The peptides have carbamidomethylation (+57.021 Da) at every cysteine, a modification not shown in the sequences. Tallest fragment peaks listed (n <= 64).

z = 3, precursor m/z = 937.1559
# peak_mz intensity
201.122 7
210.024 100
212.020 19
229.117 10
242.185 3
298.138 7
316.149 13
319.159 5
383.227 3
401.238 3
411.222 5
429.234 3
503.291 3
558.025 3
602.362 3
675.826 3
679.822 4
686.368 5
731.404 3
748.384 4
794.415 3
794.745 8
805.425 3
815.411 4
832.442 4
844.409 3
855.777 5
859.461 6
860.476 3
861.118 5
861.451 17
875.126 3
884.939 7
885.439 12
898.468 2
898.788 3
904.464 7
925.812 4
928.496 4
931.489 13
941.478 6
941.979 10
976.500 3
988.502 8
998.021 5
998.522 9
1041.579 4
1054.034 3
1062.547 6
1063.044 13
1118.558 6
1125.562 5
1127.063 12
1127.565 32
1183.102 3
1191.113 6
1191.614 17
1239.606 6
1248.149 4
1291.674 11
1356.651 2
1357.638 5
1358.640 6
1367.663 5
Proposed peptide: VESLKEELICLKQNHEQEVNTLR
Reliability: 0.50
Other contenders: VESLKEELLCLKQNHEQEVNTLR, 0.50
Annotated peaks, assuming the first: y18²⁺ 13C = 1127.565 | b3 = 316.149 | parent-NH3³⁺ = 931.489 | y17²⁺ 13C = 1063.044 | y18²⁺ = 1127.063 | y14²⁺ 13C = 885.439 | b2 = 229.117 | y15²⁺ 13C = 941.979 | y16²⁺ 13C = 998.522 | y8 = 988.502 | b3-H2O = 298.138 | y14²⁺ = 884.939 | a2 = 201.122 | y7 = 859.461 | y10 = 1239.606 | y17²⁺ = 1062.547 | y19²⁺ = 1191.113 | y18-NH3²⁺ = 1118.558 | y15²⁺ = 941.478 | y9 = 1125.562 | y11 = 1367.663 | b6 = 686.368 | b4-H2O = 411.222 | y21³⁺ = 861.118 | y16²⁺ = 998.021 | y12²⁺ = 748.384 | b8 = 928.496 | b7 = 815.411 | b9 = 1041.579 | y5 = 602.362 | y4 = 503.291 | y6 = 731.404 | y11-NH3²⁺ = 675.826 | a4 = 401.238 | b4 = 429.234 | y17-NH3²⁺ = 1054.034

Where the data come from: Organisms in this study: Homo sapiens and Mus musculus. Proteins were cut into peptides with trypsin. For these measurements the instrument was Q Exactive.